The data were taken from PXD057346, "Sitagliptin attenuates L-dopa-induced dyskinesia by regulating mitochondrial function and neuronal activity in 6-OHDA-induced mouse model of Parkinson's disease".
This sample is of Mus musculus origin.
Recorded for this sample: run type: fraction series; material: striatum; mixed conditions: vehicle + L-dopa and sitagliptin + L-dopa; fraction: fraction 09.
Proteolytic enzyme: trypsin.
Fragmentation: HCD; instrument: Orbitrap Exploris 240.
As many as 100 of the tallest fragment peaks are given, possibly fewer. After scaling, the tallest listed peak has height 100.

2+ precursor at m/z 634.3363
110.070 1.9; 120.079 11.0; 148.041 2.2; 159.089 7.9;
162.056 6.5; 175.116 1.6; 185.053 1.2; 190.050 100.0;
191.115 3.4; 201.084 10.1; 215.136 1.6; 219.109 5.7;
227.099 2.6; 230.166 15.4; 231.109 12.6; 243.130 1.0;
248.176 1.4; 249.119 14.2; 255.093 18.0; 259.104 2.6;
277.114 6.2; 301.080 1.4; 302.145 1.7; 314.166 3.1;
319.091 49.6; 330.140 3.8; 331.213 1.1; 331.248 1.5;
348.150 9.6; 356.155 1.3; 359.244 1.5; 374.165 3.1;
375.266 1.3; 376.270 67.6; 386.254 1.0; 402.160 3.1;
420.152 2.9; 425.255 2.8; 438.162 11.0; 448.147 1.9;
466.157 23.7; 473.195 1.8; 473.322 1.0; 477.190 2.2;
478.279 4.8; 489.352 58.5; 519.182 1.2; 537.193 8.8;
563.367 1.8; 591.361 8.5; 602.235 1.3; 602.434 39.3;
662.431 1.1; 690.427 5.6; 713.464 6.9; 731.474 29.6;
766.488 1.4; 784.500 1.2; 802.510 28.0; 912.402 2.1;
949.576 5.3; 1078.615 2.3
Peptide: [Acetyl]-M[Oxidation]EFAELIK[TMT6plex]
Reliability: 0.99
Mass error: -12.0 ppm
Backbone bonds with an ion: 7 of 7
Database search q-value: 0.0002
Order not fixed by the main ion series: none
Assignments: b1 at 190.050 | y1 at 376.270 | y2 at 489.352 | b2 at 319.091 | y3 at 602.434 | y4 at 731.474 | y5 at 802.510 | b3 at 466.157 | b2-64 at 255.093 | whole tag at 230.166 | int. EF-28 at 249.119 | a3 at 438.162 | Imm-F at 120.079 | int. AE at 201.084 | int. EFA at 348.150 | b4 at 537.193 | y4-18 at 713.464 | a1 at 162.056 | int. EF at 277.114 | int. FA at 219.109 | y6 at 949.576 | int. EFA-18 at 330.140 | int. FA-28 at 191.115 | b3-64 at 402.160 | int. AEL at 314.166 | int. EF-18 at 259.104 | y7 at 1078.615 | int. EFAE at 477.190 | b3-18 at 448.147 | b4-64 at 473.195 | int. EL-28 at 215.136 | y1-17 at 359.244 | b2-18 at 301.080 | b5-64 at 602.235 | b4-18 at 519.182 | y5-18 at 784.500 | int. EL at 243.130